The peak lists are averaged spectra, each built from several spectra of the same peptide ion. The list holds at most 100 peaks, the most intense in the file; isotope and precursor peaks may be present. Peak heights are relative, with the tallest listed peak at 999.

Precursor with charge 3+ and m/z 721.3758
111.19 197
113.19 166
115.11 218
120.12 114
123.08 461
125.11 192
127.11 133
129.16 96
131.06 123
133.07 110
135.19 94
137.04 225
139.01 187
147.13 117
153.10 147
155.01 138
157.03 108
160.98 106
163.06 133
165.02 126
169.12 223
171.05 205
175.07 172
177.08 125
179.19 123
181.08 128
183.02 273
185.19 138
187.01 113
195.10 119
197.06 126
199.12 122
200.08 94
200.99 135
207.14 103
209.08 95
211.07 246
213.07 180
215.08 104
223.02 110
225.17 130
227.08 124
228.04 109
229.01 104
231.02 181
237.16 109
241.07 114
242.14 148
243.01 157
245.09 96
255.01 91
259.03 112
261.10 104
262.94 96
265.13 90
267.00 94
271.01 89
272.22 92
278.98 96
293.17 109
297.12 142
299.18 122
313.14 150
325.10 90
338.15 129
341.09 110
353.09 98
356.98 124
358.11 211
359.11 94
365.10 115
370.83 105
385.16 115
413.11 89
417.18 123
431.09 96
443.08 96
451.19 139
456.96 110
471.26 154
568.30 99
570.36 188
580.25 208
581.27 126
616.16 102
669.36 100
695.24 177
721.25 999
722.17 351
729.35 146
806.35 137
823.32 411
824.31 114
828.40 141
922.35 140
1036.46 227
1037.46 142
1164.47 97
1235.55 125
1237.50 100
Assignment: EEPLFLVVAQNVQDYLER
ID confidence: 99%
Close rivals: nothing close
Elemental formula: C98H152N24O31
Calculated monoisotopic mass: 2161.1055 Da
Explained intensity: 22%
Bond coverage: 13 of 17
Residues whose order the peaks leave open: P3-F5, L16-E17
Marked peaks:
175.07 y1 +R
417.18 y3 +LE
209.08 y3^2
580.25 y4 +Y
695.24 y5 +D
823.32 y6 +Q
922.35 y7 +V
1036.46 y8 +N
1164.47 y9 +Q
1235.55 y10 +A
259.03 b2 +EE
616.16 b5 +PLF
729.35 b6 +L
828.40 b7 +V
157.03 y1-18
806.35 y6-17
241.07 b2-18
451.19 b4-18
231.02 a2
120.12 imm F
824.31 y6 iso1
1037.46 y8 iso1

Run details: Organism of origin: Zea mays. Fragmentation: HCD. Expect fragment mass errors of up to 0.5 m/z.